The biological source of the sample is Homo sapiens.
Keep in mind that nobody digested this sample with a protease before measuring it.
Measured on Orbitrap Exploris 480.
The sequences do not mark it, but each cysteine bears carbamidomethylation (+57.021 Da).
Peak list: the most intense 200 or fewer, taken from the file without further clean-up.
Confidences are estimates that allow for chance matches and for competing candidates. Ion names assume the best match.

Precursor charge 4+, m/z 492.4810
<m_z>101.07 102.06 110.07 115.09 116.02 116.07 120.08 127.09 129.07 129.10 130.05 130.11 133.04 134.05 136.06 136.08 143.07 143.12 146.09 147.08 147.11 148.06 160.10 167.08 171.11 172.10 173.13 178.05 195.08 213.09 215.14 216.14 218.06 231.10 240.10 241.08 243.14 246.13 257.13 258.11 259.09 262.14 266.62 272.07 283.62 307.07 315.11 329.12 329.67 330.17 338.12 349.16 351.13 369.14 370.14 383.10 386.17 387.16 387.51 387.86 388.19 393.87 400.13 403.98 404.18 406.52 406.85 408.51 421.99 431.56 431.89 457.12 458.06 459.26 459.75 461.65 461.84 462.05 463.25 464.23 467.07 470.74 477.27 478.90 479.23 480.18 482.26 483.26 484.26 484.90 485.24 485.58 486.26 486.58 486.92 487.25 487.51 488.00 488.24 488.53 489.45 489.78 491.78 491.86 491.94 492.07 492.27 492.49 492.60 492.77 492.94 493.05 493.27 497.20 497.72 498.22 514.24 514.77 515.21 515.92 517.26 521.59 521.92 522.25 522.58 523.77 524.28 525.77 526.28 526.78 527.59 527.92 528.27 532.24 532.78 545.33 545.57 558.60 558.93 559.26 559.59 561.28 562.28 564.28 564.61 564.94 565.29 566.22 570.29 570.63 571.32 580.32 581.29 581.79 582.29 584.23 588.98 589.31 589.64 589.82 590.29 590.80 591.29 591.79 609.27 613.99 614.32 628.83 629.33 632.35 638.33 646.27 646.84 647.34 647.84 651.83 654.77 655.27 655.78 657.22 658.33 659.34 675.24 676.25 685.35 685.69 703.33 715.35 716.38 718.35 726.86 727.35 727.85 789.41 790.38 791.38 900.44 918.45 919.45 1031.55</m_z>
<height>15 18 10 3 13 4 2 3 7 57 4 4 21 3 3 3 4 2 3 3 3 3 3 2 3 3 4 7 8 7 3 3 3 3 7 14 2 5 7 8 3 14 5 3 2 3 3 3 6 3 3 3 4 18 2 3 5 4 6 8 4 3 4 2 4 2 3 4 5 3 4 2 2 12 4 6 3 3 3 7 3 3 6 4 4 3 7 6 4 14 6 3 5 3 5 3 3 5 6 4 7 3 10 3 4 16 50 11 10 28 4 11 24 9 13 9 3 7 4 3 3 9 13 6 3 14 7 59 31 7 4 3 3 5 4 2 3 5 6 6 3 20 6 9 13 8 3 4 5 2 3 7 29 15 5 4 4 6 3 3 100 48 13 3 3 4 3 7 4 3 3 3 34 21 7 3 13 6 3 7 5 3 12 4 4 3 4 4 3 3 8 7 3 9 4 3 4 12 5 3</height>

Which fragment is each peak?
y2 +KD 262.14, y4 +SK 477.27, y8++ 482.26, y9++ +S 525.77, y10++ +E 590.29, y10+++ 393.87, y11++ +L 646.84, y11+++ 431.56, y12++ +C 726.86, y12+++ 484.90, y13+++ +Q 527.59, y14+++ +Q 570.29, b2 +EE 259.09, b3 +Q 387.16, b4 +Q 515.21, b5 +C 675.24, y4-H2O 459.26, y9-NH3++ 517.26, y10-H2O++ 581.29, y11-NH3++ 638.33, y12-NH3++ 718.35, b2-H2O 241.08, b3-H2O 369.14, b4-H2O 497.20, b5-H2O 657.22, a1 102.06, a2 231.10, int. GI-CO 143.12, int. GI 171.11, int. LE-CO 215.14, int. SK 216.14, int. EQ-H2O 240.10, int. LE 243.14, int. QQ 257.13, int. EQ 258.11, int. EQQ 386.17, int. CRGI 487.25, imm Q 101.07, imm C(cam) 133.04, imm C(cam) isotope 134.05, b3-H2O isotope 370.14, y11+++ isotope 431.89, y9++ isotope 526.28, y9++ 2nd isotope 526.78, y13+++ isotope 527.92, y10-H2O++ isotope 581.79, y10-H2O++ 2nd isotope 582.29, y10++ isotope 590.80, y10++ 2nd isotope 591.29, y10++ 3rd isotope 591.79, y11++ isotope 647.34, y11++ 2nd isotope 647.84

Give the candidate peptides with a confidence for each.
EEQQCLESCRGISKKD - very strong, 99%

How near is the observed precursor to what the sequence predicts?
The theoretical value, m/z 492.4794, yields a relative error of +3.3 ppm.

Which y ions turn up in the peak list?
y2, y4, y8, y9, y10, y11, y12, y13 and y14.

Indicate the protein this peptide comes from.
Kunitz-type protease inhibitor 1 (SPINT1, O43278), residues 433 to 448.

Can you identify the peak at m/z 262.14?
m/z 262.14 is labelled y2, which refers to the last 2 residues (KD), charge 1+.